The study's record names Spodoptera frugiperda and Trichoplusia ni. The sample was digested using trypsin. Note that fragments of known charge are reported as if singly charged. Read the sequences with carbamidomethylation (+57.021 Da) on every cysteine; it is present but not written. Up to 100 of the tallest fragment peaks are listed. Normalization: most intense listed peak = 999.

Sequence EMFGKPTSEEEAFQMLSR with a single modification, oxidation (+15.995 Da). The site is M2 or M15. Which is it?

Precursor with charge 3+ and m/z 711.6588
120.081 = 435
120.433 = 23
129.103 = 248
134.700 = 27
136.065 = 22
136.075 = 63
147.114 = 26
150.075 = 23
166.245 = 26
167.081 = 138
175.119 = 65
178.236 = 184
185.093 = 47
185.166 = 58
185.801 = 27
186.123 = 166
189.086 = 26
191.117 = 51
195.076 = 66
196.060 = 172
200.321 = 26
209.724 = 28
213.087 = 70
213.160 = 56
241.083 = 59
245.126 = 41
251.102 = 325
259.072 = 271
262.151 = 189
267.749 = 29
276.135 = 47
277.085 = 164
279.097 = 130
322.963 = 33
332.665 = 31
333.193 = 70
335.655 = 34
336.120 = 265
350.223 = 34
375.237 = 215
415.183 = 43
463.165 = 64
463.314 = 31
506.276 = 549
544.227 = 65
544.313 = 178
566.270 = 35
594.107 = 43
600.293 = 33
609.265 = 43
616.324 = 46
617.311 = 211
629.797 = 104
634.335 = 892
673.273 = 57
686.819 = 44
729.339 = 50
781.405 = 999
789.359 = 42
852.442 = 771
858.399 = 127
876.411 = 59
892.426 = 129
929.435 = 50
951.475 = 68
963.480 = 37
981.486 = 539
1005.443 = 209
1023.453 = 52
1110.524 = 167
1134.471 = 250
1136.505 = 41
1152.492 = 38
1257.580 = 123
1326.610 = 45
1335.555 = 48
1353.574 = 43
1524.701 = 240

M2 is the modified position, so the peptide reads EM[Oxidation]FGKPTSEEEAFQMLSR. The site that agrees with y5 at 634.335, y6 at 781.405 and y7 at 852.442 is M2 and not M15.

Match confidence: 0.99
Annotated peaks:
imm F	120.081
y1	175.119
internal GK	186.123
internal TS	189.086
b2-CH4SO	213.087
y2-NH3	245.126
b2-H2O	259.072
y2	262.151
internal FQ	276.135
b2	277.085
internal FGK	333.193
y3	375.237
internal PTSE	415.183
b4-H2O	463.165
y4	506.276
internal PTSEE	544.227
b5	609.265
y5-H2O	616.324
y5-NH3	617.311
y5	634.335
internal PTSEEE	673.273
y6	781.405
b7-H2O	789.359
y7	852.442
y8-H2O	963.480
y8	981.486
b9-H2O	1005.443
b9	1023.453
y9	1110.524
b10-H2O	1134.471
b10	1152.492
y11	1326.610
b12-NH3	1335.555
y13	1524.701